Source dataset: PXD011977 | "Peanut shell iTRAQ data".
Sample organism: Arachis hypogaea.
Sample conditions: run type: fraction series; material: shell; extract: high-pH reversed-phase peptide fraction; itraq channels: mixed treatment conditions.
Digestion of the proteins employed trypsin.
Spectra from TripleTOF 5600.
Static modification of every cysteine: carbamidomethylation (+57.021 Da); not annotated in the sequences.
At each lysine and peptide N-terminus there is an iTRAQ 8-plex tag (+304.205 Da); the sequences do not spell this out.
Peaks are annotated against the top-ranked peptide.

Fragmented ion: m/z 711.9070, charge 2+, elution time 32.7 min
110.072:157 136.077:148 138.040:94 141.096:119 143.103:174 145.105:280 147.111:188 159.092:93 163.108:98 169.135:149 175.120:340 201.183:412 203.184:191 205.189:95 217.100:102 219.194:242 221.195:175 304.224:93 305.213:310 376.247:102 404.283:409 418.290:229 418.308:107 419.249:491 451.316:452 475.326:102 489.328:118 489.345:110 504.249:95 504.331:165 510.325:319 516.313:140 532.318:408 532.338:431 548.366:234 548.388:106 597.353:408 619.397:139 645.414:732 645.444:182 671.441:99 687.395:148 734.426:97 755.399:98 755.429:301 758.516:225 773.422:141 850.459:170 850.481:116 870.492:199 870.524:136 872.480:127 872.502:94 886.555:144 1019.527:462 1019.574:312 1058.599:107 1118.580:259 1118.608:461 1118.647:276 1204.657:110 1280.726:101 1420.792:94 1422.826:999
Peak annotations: y1 = 175.120, y4 = 516.313, y6 = 773.422, y7 = 872.480, b1 = 404.283, y6-H2O = 755.399, prec = 1422.826, tag ion = 305.213
Proposed peptide: VFVQEVLER - 90%
Calculated monoisotopic mass: 1421.8185 Da; Precursor error: -13.4 ppm; Observed mass: 1421.799 Da